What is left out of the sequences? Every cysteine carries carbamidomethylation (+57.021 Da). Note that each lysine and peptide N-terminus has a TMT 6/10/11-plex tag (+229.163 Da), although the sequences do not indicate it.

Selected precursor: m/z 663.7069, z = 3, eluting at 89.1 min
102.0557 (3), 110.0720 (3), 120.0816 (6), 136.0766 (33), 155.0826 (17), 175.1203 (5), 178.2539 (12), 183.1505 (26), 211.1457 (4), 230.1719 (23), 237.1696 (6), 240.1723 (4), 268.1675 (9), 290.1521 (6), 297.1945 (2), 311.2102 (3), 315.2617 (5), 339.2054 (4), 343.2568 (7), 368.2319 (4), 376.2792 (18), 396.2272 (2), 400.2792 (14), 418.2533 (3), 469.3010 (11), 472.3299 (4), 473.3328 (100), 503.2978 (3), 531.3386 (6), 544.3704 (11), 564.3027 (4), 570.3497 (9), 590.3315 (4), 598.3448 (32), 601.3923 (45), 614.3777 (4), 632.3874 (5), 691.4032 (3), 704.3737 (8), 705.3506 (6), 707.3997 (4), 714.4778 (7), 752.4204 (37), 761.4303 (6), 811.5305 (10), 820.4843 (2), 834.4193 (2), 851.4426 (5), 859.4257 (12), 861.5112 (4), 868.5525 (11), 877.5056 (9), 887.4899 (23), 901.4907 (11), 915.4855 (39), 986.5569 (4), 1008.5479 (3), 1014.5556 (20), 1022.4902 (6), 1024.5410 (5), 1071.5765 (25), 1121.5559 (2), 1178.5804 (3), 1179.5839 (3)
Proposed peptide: LGCEP[+15.9949]GYVGPIGAPK (tentative)
Peak assignments: [(376.28, "y1"), (473.33, "y2"), (237.17, "y2^2+"), (544.37, "y3"), (601.39, "y4"), (714.48, "y5"), (811.53, "y6"), (868.55, "y7"), (343.26, "b1"), (400.28, "b2"), (859.43, "b6"), (1022.49, "b7"), (1121.56, "b8"), (1178.58, "b9"), (315.26, "a1"), (268.17, "internal GPI"), (339.21, "internal PIGA"), (102.06, "imm E"), (136.08, "imm Y"), (230.17, "tag ion"), (1179.58, "b9 isotope")]

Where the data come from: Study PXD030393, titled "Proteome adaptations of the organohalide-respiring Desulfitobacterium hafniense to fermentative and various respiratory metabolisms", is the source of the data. The sample was obtained from Desulfitobacterium hafniense DCB-2. Experimental condition: strain: DCB-2; material: cells; extract: OFF-Gel peptide fraction; fraction: 04. Proteins were proteolysed with trypsin. The instrument was Orbitrap Fusion Lumos, and the fragmentation method was HCD.